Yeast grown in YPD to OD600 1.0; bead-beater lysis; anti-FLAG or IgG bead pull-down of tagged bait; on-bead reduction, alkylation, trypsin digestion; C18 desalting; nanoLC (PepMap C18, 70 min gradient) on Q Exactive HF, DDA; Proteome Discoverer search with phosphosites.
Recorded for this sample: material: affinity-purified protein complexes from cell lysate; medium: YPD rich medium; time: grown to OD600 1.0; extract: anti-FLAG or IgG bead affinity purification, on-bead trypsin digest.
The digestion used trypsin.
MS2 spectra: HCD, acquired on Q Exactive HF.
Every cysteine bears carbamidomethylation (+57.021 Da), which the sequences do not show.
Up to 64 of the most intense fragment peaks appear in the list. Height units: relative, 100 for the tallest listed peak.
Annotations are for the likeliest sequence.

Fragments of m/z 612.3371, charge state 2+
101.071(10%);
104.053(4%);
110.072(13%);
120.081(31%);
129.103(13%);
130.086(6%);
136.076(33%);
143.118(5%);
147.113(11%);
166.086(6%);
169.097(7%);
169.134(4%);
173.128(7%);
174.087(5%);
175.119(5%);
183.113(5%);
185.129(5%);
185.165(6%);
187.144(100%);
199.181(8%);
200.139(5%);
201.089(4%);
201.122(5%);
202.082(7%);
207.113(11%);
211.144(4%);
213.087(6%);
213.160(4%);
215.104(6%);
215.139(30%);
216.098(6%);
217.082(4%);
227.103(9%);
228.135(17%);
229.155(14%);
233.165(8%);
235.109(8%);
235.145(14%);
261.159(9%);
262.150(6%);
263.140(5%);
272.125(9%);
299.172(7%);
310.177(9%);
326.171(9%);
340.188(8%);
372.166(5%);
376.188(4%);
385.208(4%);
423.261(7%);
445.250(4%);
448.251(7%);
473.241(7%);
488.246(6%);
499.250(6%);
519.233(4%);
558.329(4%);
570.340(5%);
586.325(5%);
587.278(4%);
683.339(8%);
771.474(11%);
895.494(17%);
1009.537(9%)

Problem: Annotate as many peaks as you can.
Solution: Imm-F = 120.08, y1-H2O+ = 129.10, y1-NH3+ = 130.09, Imm-Y = 136.08, y1+ = 147.11, a2+ = 187.14, internal LN-CO = 200.14, internal PD = 213.09, b2+ = 215.14, internal LN = 228.14, internal LF-CO = 233.17, internal LF = 261.16, y2+ = 310.18, internal PDL = 326.17, internal DLF = 376.19, y3+ = 423.26, y7++ = 448.25, internal PDLF = 473.24, internal PDLFL = 586.33, y7+ = 895.49, y8+ = 1009.54

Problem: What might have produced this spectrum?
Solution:
  TLNPDLFLYK (prob. 0.99)

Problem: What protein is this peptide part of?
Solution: DNA-directed RNA polymerase III subunit RPC3 (RPC82, P32349), residues 41 to 50.

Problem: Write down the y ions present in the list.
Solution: y1, y2, y3, y7 and y8.

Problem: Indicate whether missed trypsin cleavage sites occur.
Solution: The peptide contains none.